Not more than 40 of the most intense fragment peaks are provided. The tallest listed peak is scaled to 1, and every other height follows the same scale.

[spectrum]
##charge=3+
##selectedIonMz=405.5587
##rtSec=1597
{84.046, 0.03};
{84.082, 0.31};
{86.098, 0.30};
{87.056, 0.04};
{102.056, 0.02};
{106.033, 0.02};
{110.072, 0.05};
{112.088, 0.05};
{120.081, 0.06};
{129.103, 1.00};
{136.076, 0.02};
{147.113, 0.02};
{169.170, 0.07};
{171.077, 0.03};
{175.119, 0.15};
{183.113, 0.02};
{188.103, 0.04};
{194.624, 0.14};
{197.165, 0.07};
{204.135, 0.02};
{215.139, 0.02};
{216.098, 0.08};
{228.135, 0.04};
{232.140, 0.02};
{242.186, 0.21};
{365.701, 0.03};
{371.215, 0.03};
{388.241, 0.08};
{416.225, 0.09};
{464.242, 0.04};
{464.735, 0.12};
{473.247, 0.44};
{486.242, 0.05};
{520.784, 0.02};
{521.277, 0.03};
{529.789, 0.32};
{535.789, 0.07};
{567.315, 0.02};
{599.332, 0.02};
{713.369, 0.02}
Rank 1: [+57.0215]-VLNTNIDGRR
Confidence in the match: 90%
Other candidates: none found
Modifications: carbamidomethylation on the N-terminus | Theoretical neutral mass: 1213.6527 Da | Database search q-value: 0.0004 | Organism: Homo sapiens | Observed mass: 1213.654 Da | Order taken from the database: N5-D7, G8-R9
Explained peaks: 175.119 is y1 +R | 388.241 is y3 +GR | 194.624 is y3++ | 365.701 is y6++ +NID | 416.225 is y7++ +T | 473.247 is y8++ +N | 529.789 is y9++ +L | 371.215 is y3-NH3 | 486.242 is y4-NH3 | 599.332 is y5-NH3 | 713.369 is y6-NH3 | 464.242 is y8-H2O++ | 464.735 is y8-NH3++ | 521.277 is y9-NH3++ | 129.103 is a1 | 242.186 is a2 | 188.103 is internal NT-CO | 216.098 is internal NT | 228.135 is internal LN | 86.098 is Imm-L/I | 87.056 is Imm-N | 112.088 is Imm-R-NH3

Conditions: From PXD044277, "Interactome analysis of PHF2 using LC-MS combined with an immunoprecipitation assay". Sampled organism(s): Homo sapiens. Conditions of this sample: strain: HepG2; material: cells; genotype: overexpression of Flag/SBP-tagged PHF2; extract: anti-Flag affinity pull-down; treatment: bait: Flag/SBP-PHF2. The proteins had been digested by trypsin. Note that the data were acquired on Q Exactive with HCD fragmentation.